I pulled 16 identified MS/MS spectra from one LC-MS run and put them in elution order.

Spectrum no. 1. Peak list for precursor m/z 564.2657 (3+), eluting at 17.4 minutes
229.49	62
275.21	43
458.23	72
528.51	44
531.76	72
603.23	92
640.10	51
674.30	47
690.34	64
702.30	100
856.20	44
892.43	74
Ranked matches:
- DEKDDVPTTSNDNLK (high, 90%)
Formula: C68H111N19O31
Calculated monoisotopic mass: 1689.7693 Da
Error: +3.5 ppm
Residues whose order the peaks leave open: D1-D5, S10-K15
Peak annotations: 690.34 (y(6)), 892.43 (y(8)), 603.23 (b(5)), 702.30 (b(6)), 674.30 (a(6)), 458.23 (internal KDDV)

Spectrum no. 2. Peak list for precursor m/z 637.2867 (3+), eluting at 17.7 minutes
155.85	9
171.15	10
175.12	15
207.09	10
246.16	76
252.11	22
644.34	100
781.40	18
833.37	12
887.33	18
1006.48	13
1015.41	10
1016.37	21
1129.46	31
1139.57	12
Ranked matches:
- HNYENNDELHPSVDAR (high, 90%)
Formula: C79H116N26O30
Calculated monoisotopic mass: 1908.8351 Da
Error: +1.7 ppm
Residues whose order the peaks leave open: H1-N2, Y3-D7, P11-D14
Peak annotations: 175.12 (y(1)), 246.16 (y(2)), 644.34 (y(6)), 781.40 (y(7)), 252.11 (b(2)), 887.33 (b(7)), 1016.37 (b(8)), 1129.46 (b(9))

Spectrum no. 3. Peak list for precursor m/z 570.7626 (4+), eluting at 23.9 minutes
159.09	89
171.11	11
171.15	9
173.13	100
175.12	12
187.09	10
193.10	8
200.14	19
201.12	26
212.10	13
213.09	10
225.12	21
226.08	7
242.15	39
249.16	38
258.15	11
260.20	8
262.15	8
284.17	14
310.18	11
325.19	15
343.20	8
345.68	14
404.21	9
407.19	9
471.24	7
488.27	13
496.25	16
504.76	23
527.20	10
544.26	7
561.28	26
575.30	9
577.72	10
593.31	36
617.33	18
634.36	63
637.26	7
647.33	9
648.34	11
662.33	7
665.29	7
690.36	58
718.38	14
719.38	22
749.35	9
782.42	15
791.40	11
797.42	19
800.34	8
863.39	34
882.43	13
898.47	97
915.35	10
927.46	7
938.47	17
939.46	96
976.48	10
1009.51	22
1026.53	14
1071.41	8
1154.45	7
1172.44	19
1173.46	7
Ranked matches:
- TPDHADYDSSTIWTPPPDHK (high, 90%)
Formula: C101H142N26O35
Calculated monoisotopic mass: 2279.0131 Da
Error: +3.6 ppm
Residues whose order the peaks leave open: T1-D6, Y7-D8, S9-W13, P17-D18, H19-K20
Peak annotations: 284.17 (y(2)), 496.25 (y(4)), 593.31 (y(5)), 690.36 (y(6)), 345.68 (y(6)++), 791.40 (y(7)), 637.26 (b(6)), 915.35 (b(8)), 575.30 (y(5)-H2O), 1071.41 (b(10)-H2O), 1172.44 (b(11)-H2O), 171.11 (a(2)), 407.19 (internal PPPD), 544.26 (internal PPPDH), 159.09 (imm W)
Probably co-isolated: IQTYPNIYK [z=2] - 242.15 (b(2)), 310.18 (y(2)), 343.20 (b(3)), 634.36 (y(5)), 797.42 (y(6)), 898.47 (y(7)), 1026.53 (y(8))

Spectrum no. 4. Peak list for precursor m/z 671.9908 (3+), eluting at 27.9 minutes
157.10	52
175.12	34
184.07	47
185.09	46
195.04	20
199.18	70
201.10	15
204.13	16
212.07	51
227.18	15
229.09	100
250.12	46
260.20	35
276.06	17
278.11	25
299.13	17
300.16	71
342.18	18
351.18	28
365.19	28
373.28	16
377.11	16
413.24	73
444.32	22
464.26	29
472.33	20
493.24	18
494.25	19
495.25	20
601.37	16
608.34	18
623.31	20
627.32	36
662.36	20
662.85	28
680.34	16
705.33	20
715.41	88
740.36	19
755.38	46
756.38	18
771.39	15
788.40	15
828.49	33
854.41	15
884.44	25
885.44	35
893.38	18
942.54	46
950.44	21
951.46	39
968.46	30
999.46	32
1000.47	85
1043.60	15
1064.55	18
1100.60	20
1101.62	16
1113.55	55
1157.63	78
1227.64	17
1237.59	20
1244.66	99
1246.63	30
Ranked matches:
- NVHLYQYQNNTDMFVK (high, 90%)
Formula: C90H132N24O27S
Calculated monoisotopic mass: 2012.9414 Da
Error: +4.5 ppm
Residues whose order the peaks leave open: V2-H3, Y7-Q8, T11-K16
Peak annotations: 740.36 (y(6)), 854.41 (y(7)), 968.46 (y(8)), 950.44 (y(15)++), 351.18 (b(3)), 464.26 (b(4)), 627.32 (b(5)), 755.38 (b(6))

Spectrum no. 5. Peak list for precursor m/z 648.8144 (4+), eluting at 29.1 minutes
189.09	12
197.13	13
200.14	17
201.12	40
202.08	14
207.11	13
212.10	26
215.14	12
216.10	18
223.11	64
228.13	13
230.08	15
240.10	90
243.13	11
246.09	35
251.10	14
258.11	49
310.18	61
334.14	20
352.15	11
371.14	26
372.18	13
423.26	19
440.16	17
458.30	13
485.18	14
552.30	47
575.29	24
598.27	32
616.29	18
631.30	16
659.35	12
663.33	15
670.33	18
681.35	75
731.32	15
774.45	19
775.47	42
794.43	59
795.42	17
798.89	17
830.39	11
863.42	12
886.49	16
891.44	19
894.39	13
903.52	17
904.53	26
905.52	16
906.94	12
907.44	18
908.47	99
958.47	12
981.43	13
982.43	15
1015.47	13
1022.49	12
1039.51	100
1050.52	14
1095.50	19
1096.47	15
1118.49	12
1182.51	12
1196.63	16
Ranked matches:
- SYTVLDTSEGSIMLHVNHGTSSEK (high, 90%)
Formula: C109H174N30O41S
Calculated monoisotopic mass: 2591.2173 Da
Error: +4.3 ppm
Residues whose order the peaks leave open: S1-Y2, V4-T7, G10-I12, M13-H15, V16-K24
Peak annotations: 958.47 (y(9)), 670.33 (y(12)++), 798.89 (y(15)++), 863.42 (y(16)++), 906.94 (y(17)++), 251.10 (b(2)), 352.15 (b(3)), 334.14 (b(3)-H2O), 223.11 (a(2)), 907.44 (y(17)++ iso1)

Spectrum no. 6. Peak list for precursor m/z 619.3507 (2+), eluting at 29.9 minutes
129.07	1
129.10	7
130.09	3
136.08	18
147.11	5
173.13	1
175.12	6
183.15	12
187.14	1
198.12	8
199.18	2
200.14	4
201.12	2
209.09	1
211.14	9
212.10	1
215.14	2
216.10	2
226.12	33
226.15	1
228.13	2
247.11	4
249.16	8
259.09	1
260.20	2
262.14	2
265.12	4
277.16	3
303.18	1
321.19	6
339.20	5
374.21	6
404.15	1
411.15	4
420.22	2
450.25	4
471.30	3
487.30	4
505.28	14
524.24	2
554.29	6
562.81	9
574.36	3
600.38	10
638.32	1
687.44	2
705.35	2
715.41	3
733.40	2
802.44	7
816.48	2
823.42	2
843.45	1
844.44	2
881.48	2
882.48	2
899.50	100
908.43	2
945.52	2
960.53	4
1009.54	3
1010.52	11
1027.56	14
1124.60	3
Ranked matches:
- LPQPSDLLAQR (very high, 99%)
Formula: C54H92N16O17
Calculated monoisotopic mass: 1236.6826 Da
Error: +3.4 ppm
Residues whose order the peaks leave open: none
Peak annotations: 175.12 (y(1)), 303.18 (y(2)), 374.21 (y(3)), 487.30 (y(4)), 600.38 (y(5)), 715.41 (y(6)), 802.44 (y(7)), 899.50 (y(8)), 450.25 (y(8)++), 1027.56 (y(9)), 1124.60 (y(10)), 562.81 (y(10)++), 211.14 (b(2)), 339.20 (b(3)), 638.32 (b(6)), 881.48 (y(8)-H2O), 882.48 (y(8)-NH3), 1009.54 (y(9)-H2O), 1010.52 (y(9)-NH3), 554.29 (y(10)-NH3++), 321.19 (b(3)-H2O), 505.28 (b(5)-H2O), 183.15 (a(2)), 198.12 (internal PQ-CO), 226.12 (internal PQ)

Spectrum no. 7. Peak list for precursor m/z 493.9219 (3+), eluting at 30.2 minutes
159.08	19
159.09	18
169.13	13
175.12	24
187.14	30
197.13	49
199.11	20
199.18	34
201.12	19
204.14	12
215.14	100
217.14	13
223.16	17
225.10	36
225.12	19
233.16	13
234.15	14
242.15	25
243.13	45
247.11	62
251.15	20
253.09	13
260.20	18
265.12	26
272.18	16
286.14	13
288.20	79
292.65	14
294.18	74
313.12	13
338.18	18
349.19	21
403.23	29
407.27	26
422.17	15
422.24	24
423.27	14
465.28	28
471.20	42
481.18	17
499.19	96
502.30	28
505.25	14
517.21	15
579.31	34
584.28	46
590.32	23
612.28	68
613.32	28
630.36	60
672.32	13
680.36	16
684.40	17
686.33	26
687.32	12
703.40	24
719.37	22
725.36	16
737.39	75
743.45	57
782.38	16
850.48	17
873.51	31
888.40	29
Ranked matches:
- EYSHIIGTGDLFK (very high, 99%)
Formula: C68H102N16O21
Calculated monoisotopic mass: 1478.7405 Da
Error: +2.2 ppm
Residues whose order the peaks leave open: E1-H4, G9-D10, F12-K13
Peak annotations: 294.18 (y(2)), 407.27 (y(3)), 204.14 (y(3)++), 579.31 (y(5)), 680.36 (y(6)), 737.39 (y(7)), 850.48 (y(8)), 517.21 (b(4)), 719.37 (y(7)-H2O), 499.19 (b(4)-H2O), 612.28 (b(5)-H2O), 725.36 (b(6)-H2O), 782.38 (b(7)-H2O), 265.12 (a(2)), 286.14 (internal GDL)

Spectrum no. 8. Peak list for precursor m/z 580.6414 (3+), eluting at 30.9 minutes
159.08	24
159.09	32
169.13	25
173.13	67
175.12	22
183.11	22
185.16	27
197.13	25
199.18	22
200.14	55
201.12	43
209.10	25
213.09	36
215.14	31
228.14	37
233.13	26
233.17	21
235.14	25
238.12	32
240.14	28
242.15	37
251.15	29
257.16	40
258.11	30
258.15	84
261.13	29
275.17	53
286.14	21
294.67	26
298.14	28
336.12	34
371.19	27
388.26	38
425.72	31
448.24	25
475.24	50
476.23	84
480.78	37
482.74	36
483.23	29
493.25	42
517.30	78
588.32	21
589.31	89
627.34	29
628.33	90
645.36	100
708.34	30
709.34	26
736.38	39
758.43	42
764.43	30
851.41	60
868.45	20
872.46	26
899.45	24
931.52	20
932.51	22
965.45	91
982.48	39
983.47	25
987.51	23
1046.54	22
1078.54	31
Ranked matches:
- QNIHLFDNLQEIQK (very high, 99%)
Formula: C77H122N22O24
Calculated monoisotopic mass: 1738.9002 Da
Error: +1.2 ppm
Residues whose order the peaks leave open: Q1-H4, L5-F6, Q13-K14
Peak annotations: 275.17 (y(2)), 388.26 (y(3)), 517.30 (y(4)), 645.36 (y(5)), 758.43 (y(6)), 987.51 (y(8)), 493.25 (b(4)), 868.45 (b(7)), 982.48 (b(8)), 257.16 (y(2)-H2O), 258.15 (y(2)-NH3), 627.34 (y(5)-H2O), 628.33 (y(5)-NH3), 475.24 (b(4)-H2O), 476.23 (b(4)-NH3), 238.12 (b(4)-H2O++), 588.32 (b(5)-H2O), 589.31 (b(5)-NH3), 294.67 (b(5)-H2O++), 736.38 (b(6)-NH3), 851.41 (b(7)-NH3), 425.72 (b(7)-H2O++), 965.45 (b(8)-NH3), 482.74 (b(8)-H2O++), 483.23 (b(8)-NH3++), 1078.54 (b(9)-NH3), 200.14 (internal NI-CO), 228.14 (internal NI), 242.15 (internal LQ), 251.15 (internal IH), 258.11 (internal QE), 371.19 (internal LQE)

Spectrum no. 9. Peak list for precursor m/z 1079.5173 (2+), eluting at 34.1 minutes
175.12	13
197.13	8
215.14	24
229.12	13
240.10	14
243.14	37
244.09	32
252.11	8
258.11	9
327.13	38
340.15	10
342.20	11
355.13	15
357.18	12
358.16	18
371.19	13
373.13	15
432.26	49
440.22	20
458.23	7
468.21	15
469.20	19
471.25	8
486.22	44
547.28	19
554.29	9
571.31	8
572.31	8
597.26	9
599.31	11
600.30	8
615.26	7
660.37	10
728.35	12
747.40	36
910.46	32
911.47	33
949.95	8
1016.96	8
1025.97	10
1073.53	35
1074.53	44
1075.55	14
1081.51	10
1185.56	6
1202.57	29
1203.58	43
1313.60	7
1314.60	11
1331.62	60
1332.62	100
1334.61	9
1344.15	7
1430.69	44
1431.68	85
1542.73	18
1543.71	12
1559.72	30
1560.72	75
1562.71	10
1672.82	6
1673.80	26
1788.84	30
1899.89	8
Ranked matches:
- LEQDLEVEEYYSLDSGLR (very high, 99%)
Formula: C94H144N22O36
Calculated monoisotopic mass: 2157.0114 Da
Error: +4.0 ppm
Residues whose order the peaks leave open: L1-E2, S15-L17
Peak annotations: 175.12 (y(1)), 432.26 (y(4)), 547.28 (y(5)), 660.37 (y(6)), 747.40 (y(7)), 910.46 (y(8)), 1073.53 (y(9)), 1202.57 (y(10)), 1331.62 (y(11)), 1430.69 (y(12)), 1559.72 (y(13)), 1672.82 (y(14)), 243.14 (b(2)), 371.19 (b(3)), 486.22 (b(4)), 599.31 (b(5)), 728.35 (b(6)), 1185.56 (y(10)-NH3), 1313.60 (y(11)-H2O), 1314.60 (y(11)-NH3), 949.95 (y(16)-NH3++), 468.21 (b(4)-H2O), 469.20 (b(4)-NH3), 215.14 (a(2)), 458.23 (a(4)), 571.31 (a(5)), 229.12 (internal DL), 240.10 (internal EQ-H2O), 244.09 (internal QD), 258.11 (internal EQ), 340.15 (internal DLE-H2O), 342.20 (internal LEV), 355.13 (internal EQD-H2O), 357.18 (internal QDL), 358.16 (internal DLE), 373.13 (internal EQD), 471.25 (internal LEVE), 911.47 (y(8) iso1), 1074.53 (y(9) iso1)

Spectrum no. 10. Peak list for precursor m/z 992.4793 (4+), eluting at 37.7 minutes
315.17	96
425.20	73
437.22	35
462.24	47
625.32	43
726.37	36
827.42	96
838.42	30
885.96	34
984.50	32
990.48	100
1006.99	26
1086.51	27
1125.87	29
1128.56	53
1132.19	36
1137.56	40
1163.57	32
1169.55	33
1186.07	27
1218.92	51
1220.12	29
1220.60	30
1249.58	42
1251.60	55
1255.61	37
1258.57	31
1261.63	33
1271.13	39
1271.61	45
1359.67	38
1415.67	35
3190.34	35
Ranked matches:
- SVQFLEDSSPLSHPIRPESYVSMENFYTTTVYDK (high, 90%)
Formula: C178H264N42O59S
Calculated monoisotopic mass: 3965.8670 Da
Error: +5.3 ppm
Residues whose order the peaks leave open: S1-Q3, L5-E24, T30-V31, Y32-K34
Peak annotations: 425.20 (y(3)), 625.32 (y(5)), 726.37 (y(6)), 827.42 (y(7)), 990.48 (y(8)), 1137.56 (y(9)), 1251.60 (y(10)), 315.17 (b(3)), 462.24 (b(4)), 1415.67 (b(25)++), 1261.63 (y(21)-H2O++), 1220.12 (b(22)-NH3++)

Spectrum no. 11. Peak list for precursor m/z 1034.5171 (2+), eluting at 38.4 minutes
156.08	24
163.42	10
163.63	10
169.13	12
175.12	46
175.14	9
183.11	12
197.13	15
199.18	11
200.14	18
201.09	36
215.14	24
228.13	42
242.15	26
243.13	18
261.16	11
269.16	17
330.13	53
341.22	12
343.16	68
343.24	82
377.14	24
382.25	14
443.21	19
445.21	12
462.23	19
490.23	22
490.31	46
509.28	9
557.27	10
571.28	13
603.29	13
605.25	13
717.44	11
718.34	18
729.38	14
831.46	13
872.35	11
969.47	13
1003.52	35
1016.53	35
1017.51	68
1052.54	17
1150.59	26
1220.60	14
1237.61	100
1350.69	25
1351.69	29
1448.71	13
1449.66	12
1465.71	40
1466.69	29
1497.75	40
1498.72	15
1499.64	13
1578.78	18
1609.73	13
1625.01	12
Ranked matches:
- LNDFINNSFGDNNIFPVK (very high, 99%)
Formula: C94H138N24O29
Calculated monoisotopic mass: 2067.0062 Da
Error: +6.5 ppm
Residues whose order the peaks leave open: L1-N2, G10-D11, N13-I14, P16-K18
Peak annotations: 343.24 (y(3)), 490.31 (y(4)), 717.44 (y(6)), 831.46 (y(7)), 1003.52 (y(9)), 1150.59 (y(10)), 1237.61 (y(11)), 1351.69 (y(12)), 1465.71 (y(13)), 1578.78 (y(14)), 228.13 (b(2)), 343.16 (b(3)), 490.23 (b(4)), 1220.60 (y(11)-NH3), 1448.71 (y(13)-NH3), 969.47 (y(17)-NH3++), 200.14 (a(2)), 462.23 (a(4)), 169.13 (internal PV-CO), 197.13 (internal PV), 261.16 (internal FI), 377.14 (internal NDF)

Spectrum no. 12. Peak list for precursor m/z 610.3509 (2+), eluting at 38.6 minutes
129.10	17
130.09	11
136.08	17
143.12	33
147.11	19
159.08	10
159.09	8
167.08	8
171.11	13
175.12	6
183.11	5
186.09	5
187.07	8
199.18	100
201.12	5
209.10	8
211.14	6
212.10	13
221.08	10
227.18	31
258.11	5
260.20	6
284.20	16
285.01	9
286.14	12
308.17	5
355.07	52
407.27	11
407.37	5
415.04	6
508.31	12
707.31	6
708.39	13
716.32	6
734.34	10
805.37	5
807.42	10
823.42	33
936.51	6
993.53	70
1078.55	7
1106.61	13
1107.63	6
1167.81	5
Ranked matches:
- LLGIDAETFLK (very high, 99%)
Formula: C57H94N12O17
Calculated monoisotopic mass: 1218.6860 Da
Error: +1.0 ppm
Residues whose order the peaks leave open: A6-E7
Peak annotations: 147.11 (y(1)), 260.20 (y(2)), 407.27 (y(3)), 508.31 (y(4)), 708.39 (y(6)), 823.42 (y(7)), 936.51 (y(8)), 993.53 (y(9)), 1106.61 (y(10)), 227.18 (b(2)), 284.20 (b(3)), 129.10 (y(1)-H2O), 130.09 (y(1)-NH3), 199.18 (a(2)), 143.12 (internal LG-CO), 159.08 (internal DA-CO), 171.11 (internal LG), 187.07 (internal DA), 286.14 (internal GID)

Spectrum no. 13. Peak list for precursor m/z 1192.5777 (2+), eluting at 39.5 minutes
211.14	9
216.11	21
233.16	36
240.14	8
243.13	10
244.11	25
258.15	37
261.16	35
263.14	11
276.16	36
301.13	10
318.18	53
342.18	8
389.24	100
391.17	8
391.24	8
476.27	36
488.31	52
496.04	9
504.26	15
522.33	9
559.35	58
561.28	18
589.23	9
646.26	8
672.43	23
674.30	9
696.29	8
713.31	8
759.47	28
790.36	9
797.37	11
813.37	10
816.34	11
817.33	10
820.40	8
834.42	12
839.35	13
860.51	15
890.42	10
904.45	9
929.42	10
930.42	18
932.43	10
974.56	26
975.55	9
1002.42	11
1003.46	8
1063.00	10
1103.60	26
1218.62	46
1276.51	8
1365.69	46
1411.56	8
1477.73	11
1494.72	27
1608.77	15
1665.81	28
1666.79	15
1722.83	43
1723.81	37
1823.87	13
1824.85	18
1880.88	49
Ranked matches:
- LFGWGTGGNEFDENTSLAVIEK (very high, 99%)
Formula: C107H158N26O36
Calculated monoisotopic mass: 2383.1332 Da
Error: +3.2 ppm
Residues whose order the peaks leave open: L1-F2, E21-K22
Peak annotations: 276.16 (y(2)), 389.24 (y(3)), 488.31 (y(4)), 559.35 (y(5)), 672.43 (y(6)), 759.47 (y(7)), 860.51 (y(8)), 974.56 (y(9)), 1103.60 (y(10)), 1218.62 (y(11)), 1365.69 (y(12)), 1494.72 (y(13)), 1608.77 (y(14)), 1665.81 (y(15)), 1722.83 (y(16)), 1823.87 (y(17)), 1880.88 (y(18)), 261.16 (b(2)), 318.18 (b(3)), 504.26 (b(4)), 561.28 (b(5)), 890.42 (b(9)), 258.15 (y(2)-H2O), 1477.73 (y(13)-NH3), 932.43 (y(18)-NH3++), 1002.42 (b(10)-NH3), 233.16 (a(2)), 476.27 (a(4)), 216.11 (internal GW-CO), 243.13 (internal IE), 244.11 (internal GW), 301.13 (internal GWG)

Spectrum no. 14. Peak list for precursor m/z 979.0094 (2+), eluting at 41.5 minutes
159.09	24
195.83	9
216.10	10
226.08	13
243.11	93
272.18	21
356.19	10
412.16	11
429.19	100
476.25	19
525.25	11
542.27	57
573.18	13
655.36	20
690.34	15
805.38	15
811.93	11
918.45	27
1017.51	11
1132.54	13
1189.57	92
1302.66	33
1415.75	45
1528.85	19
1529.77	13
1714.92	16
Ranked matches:
- NQWILIGDVIDDVNTNK (very high, 99%)
Formula: C86H137N23O29
Calculated monoisotopic mass: 1955.9953 Da
Error: +4.6 ppm
Residues whose order the peaks leave open: N1-Q2, D12-V13, N14-K17
Peak annotations: 476.25 (y(4)), 690.34 (y(6)), 805.38 (y(7)), 918.45 (y(8)), 1017.51 (y(9)), 1132.54 (y(10)), 1189.57 (y(11)), 1302.66 (y(12)), 1415.75 (y(13)), 1528.85 (y(14)), 1714.92 (y(15)), 243.11 (b(2)), 429.19 (b(3)), 542.27 (b(4)), 655.36 (b(5)), 226.08 (b(2)-NH3), 412.16 (b(3)-NH3), 525.25 (b(4)-NH3), 216.10 (internal NT), 159.09 (imm W)

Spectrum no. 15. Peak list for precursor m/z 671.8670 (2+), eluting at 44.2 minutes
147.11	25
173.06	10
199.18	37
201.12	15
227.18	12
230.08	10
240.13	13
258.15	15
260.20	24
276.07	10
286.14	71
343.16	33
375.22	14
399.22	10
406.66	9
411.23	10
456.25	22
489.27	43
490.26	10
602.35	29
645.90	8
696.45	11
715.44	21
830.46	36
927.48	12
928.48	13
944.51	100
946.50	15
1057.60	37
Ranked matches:
- GDIINDLINDLK (very high, 99%)
Formula: C58H99N15O21
Calculated monoisotopic mass: 1341.7140 Da
Error: +4.1 ppm
Residues whose order the peaks leave open: G1-D2
Peak annotations: 147.11 (y(1)), 260.20 (y(2)), 375.22 (y(3)), 489.27 (y(4)), 602.35 (y(5)), 715.44 (y(6)), 830.46 (y(7)), 944.51 (y(8)), 1057.60 (y(9)), 173.06 (b(2)), 286.14 (b(3)), 399.22 (b(4)), 927.48 (y(8)-NH3), 258.15 (a(3)), 199.18 (internal II-CO), 227.18 (internal II), 230.08 (internal ND), 343.16 (internal IND), 456.25 (internal DIIN), 928.48 (y(8)-NH3 iso1)

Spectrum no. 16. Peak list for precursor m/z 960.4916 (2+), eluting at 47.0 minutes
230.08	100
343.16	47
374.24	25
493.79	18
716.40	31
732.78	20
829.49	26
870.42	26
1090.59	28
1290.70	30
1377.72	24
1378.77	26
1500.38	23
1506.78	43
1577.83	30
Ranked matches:
- DNIAESSLNFINEVLNK (very high, 99%)
Formula: C83H134N22O30
Calculated monoisotopic mass: 1918.9636 Da
Error: +2.6 ppm
Residues whose order the peaks leave open: D1-N2, S7-L8, N9-F10, N12-V14, L15-K17
Peak annotations: 374.24 (y(3)), 716.40 (y(6)), 829.49 (y(7)), 1090.59 (y(9)), 1290.70 (y(11)), 1377.72 (y(12)), 1506.78 (y(13)), 1577.83 (y(14)), 230.08 (b(2)), 343.16 (b(3))

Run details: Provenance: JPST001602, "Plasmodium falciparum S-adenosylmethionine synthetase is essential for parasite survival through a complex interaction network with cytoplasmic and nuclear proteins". The sample was digested using trypsin. These are HCD spectra.